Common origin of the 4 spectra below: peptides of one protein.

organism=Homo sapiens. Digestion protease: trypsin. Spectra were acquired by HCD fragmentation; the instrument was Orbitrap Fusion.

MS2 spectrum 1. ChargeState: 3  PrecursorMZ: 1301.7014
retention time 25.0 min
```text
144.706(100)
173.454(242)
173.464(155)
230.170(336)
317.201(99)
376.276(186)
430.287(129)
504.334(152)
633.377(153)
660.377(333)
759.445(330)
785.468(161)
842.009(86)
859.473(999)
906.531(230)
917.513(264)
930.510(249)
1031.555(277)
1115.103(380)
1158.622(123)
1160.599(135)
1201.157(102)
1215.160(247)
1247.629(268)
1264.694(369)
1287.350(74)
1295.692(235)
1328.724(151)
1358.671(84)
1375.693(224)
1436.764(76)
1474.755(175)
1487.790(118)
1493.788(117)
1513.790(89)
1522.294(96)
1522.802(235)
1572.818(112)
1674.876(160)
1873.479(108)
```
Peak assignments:
376.276: y_1+ +K(tmt)
504.334: y_2+ +Q
633.377: y_3+ +E
859.473: y_5+ +PE
930.510: y_6+ +A
1031.555: y_7+ +T
1160.599: y_8+ +E
1247.629: y_9+ +S
1375.693: y_10+ +Q
1474.755: y_11+ +V
1674.876: y_13+ +SL
1493.788: y_23++
1522.294: y_24++ +G
1572.818: y_25++ +T
317.201: b_1+ +(tmt)-S
430.287: b_2+ +L
660.377: b_4+ +TE
759.445: b_5+ +V
917.513: b_7+ +TG
785.468: b_11++
842.009: b_12++ +L
906.531: b_13++ +E
1115.103: b_17++
1158.622: b_18++ +S
1215.160: b_19++ +L
1264.694: b_20++ +V
1328.724: b_21++ +Q
1436.764: b_23++ +SE
1522.802: b_25++ +TA
1358.671: y_10-NH3+
1513.790: b_25-H2O++
1295.692: parent-H2O+++
230.170: intact tag
Peptide: (tmt)-SLTEVTGPPTK(tmt)LESSQDSLVQSETAPEEQK(tmt) (prob. 99%)

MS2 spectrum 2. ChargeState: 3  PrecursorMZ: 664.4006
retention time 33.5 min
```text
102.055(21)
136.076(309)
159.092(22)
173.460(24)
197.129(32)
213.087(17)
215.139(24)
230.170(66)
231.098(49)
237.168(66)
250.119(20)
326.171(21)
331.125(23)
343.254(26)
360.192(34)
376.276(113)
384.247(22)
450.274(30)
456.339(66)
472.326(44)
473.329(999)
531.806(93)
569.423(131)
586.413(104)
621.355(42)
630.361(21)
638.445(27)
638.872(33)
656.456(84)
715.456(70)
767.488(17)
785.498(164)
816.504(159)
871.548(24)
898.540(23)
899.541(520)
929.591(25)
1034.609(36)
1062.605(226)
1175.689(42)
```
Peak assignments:
376.276: y_1+ +K(tmt)
473.329: y_2+ +P
237.168: y_2++
586.413: y_3+ +L
715.456: y_4+ +E
816.504: y_5+ +T
929.591: y_6+ +L
343.254: b_1+ +(tmt)-L
456.339: b_2+ +I
569.423: b_3+ +L
656.456: b_4+ +S
785.498: b_5+ +E
899.541: b_6+ +N
1062.605: b_7+ +Y
1175.689: b_8+ +L
638.445: b_4-H2O+
767.488: b_5-H2O+
871.548: a_6+
1034.609: a_7+
197.129: int. LT-H2O
213.087: int. TE-H2O
215.139: int. LT
231.098: int. TE
331.125: int. SEN
102.055: imm. E
136.076: imm. Y
230.170: intact tag
Peptide: (tmt)-LILSENYLTELPK(tmt) (prob. 99%)

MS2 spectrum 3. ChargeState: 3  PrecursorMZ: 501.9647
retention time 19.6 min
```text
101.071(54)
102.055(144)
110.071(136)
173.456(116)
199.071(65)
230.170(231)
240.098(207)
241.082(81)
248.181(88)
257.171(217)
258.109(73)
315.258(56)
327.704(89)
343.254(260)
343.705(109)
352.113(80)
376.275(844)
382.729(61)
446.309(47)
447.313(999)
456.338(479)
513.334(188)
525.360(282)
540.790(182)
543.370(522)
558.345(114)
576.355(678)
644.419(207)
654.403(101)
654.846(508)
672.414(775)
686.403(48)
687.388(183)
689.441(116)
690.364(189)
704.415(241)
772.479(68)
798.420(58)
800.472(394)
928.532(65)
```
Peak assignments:
376.275: y_1+ +K(tmt)
447.313: y_2+ +A
576.355: y_3+ +E
704.415: y_4+ +Q
343.254: b_1+ +(tmt)-L
456.338: b_2+ +L
543.370: b_3+ +S
672.414: b_4+ +E
800.472: b_5+ +Q
928.532: b_6+ +Q
558.345: y_3-H2O+
686.403: y_4-H2O+
687.388: y_4-NH3+
343.705: y_4-H2O++
525.360: b_3-H2O+
654.403: b_4-H2O+
315.258: a_1+
644.419: a_4+
772.479: a_5+
240.098: int. EQ-H2O
258.109: int. EQ
101.071: imm. Q
102.055: imm. E
230.170: intact tag
Peptide: (tmt)-LLSEQQEAK(tmt) (prob. 99%)

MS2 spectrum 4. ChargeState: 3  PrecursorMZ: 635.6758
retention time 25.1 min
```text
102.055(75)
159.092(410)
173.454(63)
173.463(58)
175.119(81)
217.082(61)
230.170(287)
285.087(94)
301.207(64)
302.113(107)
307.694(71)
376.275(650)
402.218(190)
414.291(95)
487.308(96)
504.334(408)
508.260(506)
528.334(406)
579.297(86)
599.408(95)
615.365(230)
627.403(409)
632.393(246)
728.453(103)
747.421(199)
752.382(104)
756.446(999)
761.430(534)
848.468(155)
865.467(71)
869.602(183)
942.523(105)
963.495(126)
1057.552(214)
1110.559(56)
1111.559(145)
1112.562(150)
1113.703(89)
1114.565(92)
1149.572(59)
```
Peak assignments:
376.275: y_1+ +K(tmt)
504.334: y_2+ +Q
632.393: y_3+ +Q
747.421: y_4+ +D
848.468: y_5+ +T
963.495: y_6+ +D
1149.572: y_7+ +W
301.207: b_1+ +(tmt)-A
414.291: b_2+ +L
528.334: b_3+ +N
627.403: b_4+ +V
756.446: b_5+ +E
942.523: b_6+ +W
1057.552: b_7+ +D
487.308: y_2-NH3+
615.365: y_3-NH3+
599.408: a_4+
728.453: a_5+
217.082: int. DT
302.113: int. WD
102.055: imm. E
159.092: imm. W
230.170: intact tag
Peptide: (tmt)-ALNVEWDTDQQK(tmt) (prob. 99%)

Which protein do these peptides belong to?
Leucine-rich repeat-containing protein 37B (LRRC37B, Q96QE4).

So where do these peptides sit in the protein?
SLTEVTGPPTKLESSQDSLVQSETAPEEQK (484-513), LILSENYLTELPK (584-596), LLSEQQEAK (852-860), ALNVEWDTDQQK (861-872).

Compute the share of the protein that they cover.
The sequence coverage is 64 of 947 residues, equal to 7%.